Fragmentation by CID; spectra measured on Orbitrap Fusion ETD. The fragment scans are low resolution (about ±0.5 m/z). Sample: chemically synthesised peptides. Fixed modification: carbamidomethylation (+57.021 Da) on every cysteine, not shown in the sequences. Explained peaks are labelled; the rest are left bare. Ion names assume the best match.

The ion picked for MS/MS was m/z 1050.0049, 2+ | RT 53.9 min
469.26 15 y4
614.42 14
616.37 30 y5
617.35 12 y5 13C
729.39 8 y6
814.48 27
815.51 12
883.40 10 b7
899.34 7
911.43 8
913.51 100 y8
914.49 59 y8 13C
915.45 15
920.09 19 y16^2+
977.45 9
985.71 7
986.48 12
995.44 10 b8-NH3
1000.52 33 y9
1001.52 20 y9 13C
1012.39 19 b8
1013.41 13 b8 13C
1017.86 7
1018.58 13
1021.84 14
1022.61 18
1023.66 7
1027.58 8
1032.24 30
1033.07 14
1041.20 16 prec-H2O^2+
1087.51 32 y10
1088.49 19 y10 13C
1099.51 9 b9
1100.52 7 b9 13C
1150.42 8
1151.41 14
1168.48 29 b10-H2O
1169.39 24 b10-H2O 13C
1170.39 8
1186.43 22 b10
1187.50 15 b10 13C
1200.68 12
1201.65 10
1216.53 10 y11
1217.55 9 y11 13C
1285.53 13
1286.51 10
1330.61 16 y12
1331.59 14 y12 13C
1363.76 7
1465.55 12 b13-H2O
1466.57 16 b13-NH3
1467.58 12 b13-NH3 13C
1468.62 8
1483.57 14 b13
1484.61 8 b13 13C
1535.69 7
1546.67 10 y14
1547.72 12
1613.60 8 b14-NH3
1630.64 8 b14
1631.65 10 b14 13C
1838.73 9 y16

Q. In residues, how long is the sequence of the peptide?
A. Residue count: 18.

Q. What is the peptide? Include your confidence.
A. IFYESENESSPSIFSIHL
Certainty: confident

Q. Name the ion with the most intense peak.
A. Peak m/z 913.51 -> y8: the last 8 residues (PSIFSIHL), charge 1+.

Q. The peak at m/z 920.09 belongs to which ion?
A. m/z 920.09 corresponds to y16^2+, i.e. the last 16 residues (YESENESSPSIFSIHL), charge 2+.

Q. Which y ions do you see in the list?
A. y4, y5, y6, y8, y9, y10, y11, y12, y14 and y16.

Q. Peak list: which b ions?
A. b7, b8, b9, b10, b13 and b14.